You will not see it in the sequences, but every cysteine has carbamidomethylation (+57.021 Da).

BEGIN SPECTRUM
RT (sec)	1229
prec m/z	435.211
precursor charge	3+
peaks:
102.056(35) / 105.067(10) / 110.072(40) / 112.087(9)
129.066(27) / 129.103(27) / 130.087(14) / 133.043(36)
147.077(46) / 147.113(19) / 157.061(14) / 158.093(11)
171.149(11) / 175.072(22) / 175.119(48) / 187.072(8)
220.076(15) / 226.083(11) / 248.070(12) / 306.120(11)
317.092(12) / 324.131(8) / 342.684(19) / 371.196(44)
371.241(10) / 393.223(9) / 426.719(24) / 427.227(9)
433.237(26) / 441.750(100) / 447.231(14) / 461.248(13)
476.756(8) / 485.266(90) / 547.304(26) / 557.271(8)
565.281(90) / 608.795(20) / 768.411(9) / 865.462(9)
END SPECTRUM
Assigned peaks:
175.12: y1 +R
393.22: y8++
441.75: y9++ +P
485.27: y10++ +S
565.28: y11++ +C
608.80: y12++ +S
175.07: b2 +SS
158.09: y1-NH3
768.41: y8-NH3
865.46: y9-NH3
433.24: y9-NH3++
476.76: y10-NH3++
157.06: b2-H2O
317.09: b3-H2O
147.08: a2
220.08: int(SC-CO)
248.07: int(SC)
112.09: imm. R-NH3
133.04: imm. C(cam)
Assignment: SSCSPGGRTPAAR (confidence 99%)
Calculated monoisotopic mass: 1302.6099 Da
Protein's organism: Homo sapiens
Measured neutral mass: 1302.611 Da

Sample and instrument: The specimen is from Homo sapiens. Recorded for this sample: material: cells; extract: HLA class I bound peptides (immunoprecipitation); fraction: SCX fraction 2. The spectra were recorded with HCD fragmentation.